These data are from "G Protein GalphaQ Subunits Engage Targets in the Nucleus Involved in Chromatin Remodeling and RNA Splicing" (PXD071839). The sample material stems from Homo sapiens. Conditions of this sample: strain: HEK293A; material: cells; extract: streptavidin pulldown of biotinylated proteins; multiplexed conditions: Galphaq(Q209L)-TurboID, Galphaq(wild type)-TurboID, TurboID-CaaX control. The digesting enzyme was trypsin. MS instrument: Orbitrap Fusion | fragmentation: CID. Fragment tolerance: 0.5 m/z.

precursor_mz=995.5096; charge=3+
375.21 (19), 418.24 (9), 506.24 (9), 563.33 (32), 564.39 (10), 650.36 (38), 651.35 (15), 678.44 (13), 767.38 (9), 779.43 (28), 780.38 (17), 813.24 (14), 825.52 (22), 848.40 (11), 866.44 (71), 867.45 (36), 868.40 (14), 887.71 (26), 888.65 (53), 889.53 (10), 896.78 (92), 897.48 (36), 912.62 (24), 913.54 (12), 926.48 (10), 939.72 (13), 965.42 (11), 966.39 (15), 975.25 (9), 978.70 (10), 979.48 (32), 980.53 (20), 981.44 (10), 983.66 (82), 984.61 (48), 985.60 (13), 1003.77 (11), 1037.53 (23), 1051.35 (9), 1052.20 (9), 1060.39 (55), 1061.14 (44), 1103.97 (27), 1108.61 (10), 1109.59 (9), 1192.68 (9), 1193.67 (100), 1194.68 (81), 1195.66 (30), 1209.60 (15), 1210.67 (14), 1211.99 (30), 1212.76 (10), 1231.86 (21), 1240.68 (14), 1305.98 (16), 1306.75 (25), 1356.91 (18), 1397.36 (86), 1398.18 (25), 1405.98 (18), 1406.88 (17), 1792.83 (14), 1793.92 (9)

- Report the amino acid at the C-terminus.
  R, arginine.

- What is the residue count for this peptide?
  Number of residues: 24.

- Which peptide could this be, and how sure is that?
  [+304.2071]-IMEFSAPLPLENETEISESGMTVR 99%

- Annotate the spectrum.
  375.21 → y3 +TVR
506.24 → y4 +M
563.33 → y5 +G
650.36 → y6 +S
779.43 → y7 +E
866.44 → y8 +S
979.48 → y9 +I
1108.61 → y10 +E
1209.60 → y11 +T
896.78 → y16^2
418.24 → b1 +[+304.2071]-I
678.44 → b3 +ME
825.52 → b4 +F
912.62 → b5 +S
983.66 → b6 +A
1193.67 → b8 +PL
888.65 → b13^2
1003.77 → b15^2 +TE
1060.39 → b16^2 +I
1103.97 → b17^2 +S
1211.99 → b19^2 +ES
1305.98 → b21^2 +GM
1405.98 → b23^2 +TV
1192.68 → y11-NH3
848.40 → y8-H2O or y15^2
564.39 → y5 13C
651.35 → y6 13C
780.38 → y7 13C
867.45 → y8 13C
913.54 → b5 13C
980.53 → y9 13C
984.61 → b6 13C
1194.68 → b8 13C
1210.67 → y11 13C

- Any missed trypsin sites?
  No site was missed.